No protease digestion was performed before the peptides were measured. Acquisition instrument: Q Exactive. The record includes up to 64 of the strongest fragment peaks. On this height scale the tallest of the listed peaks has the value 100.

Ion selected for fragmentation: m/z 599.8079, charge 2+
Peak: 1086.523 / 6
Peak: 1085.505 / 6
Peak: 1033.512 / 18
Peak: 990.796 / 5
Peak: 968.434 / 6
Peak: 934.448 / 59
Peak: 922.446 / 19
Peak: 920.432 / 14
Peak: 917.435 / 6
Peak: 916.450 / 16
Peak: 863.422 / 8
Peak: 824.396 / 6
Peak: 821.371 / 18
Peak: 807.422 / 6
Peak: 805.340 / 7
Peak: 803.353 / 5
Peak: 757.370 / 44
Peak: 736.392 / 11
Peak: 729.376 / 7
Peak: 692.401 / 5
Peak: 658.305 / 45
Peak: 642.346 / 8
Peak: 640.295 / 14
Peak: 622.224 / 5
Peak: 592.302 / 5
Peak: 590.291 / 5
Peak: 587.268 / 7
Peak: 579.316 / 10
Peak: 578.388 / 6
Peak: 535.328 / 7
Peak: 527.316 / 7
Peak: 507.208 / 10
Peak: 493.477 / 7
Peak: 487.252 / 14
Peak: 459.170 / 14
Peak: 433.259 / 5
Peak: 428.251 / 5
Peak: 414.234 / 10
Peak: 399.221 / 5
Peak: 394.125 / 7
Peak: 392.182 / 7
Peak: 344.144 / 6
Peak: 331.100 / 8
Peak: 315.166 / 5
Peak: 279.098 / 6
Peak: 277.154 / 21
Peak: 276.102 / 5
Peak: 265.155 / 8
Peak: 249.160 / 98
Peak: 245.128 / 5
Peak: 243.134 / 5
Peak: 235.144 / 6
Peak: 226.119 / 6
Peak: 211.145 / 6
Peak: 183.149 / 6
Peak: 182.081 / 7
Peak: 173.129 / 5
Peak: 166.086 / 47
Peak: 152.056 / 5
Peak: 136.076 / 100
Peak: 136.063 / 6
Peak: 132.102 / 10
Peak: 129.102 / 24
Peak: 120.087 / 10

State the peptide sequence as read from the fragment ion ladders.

The precursor has m/z 599.8079 and charge 2+, which gives a neutral mass of 1197.601 Da.

From the C-terminus, the y series, with water plus one proton (19.018) as its origin:
y1 166.086: +147.068 = F
y2 265.155: +99.069 = V
y? 579.316: +314.161 = a gap that could be K + W
y? 692.401: +113.085 = L/I
y? 807.422: +115.021 = D
y? 922.446: +115.024 = D
y? 1085.505: +163.059 = Y
Whole peptide (MH+) minus the last y ion: 113.10 = L/I

b series, N-terminal residue first, counted from a proton (1.007):
b2 277.154: +276.147 = a gap that could be L/I + Y
b3 392.182: +115.028 = D
b4 507.208: +115.026 = D
b? 863.422: +356.214 = an unread stretch
b? 934.448: +71.026 = A
b? 1033.512: +99.064 = V
Remainder from the last b ion to MH+ minus water: 147.09 = F

Across the two ladders, b 863.422 to the complement of y 579.316: 243.12 = a gap that could be D + K, or R + S

So far the sequence reads LYDDL(243.12 Da)AVF, with masses in place of the unread parts. L stands for leucine or isoleucine, which have the same mass.

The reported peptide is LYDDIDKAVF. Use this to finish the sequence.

243.12 Da is DK, whose residues add up to 243.122.
Its calculated mass is 1197.592 Da, and the precursor gives 1197.601.

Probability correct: 0.99
Peak assignments: 136.076 immonium Y | 166.086 y_1 | 249.160 a_2 | 265.155 y_2 | 277.154 b_2 | 279.098 int YD | 315.166 int DKA | 344.144 int DDI | 392.182 b_3 | 394.125 int YDD | 414.234 int DKAV | 428.251 int IDKA | 459.170 int DDID | 507.208 b_4 | 579.316 y_5 | 692.401 y_6 | 807.422 y_7 | 863.422 b_7 | 916.450 b_8-H2O | 917.435 b_8-NH3 | 922.446 y_8 | 934.448 b_8 | 1033.512 b_9 | 1085.505 y_9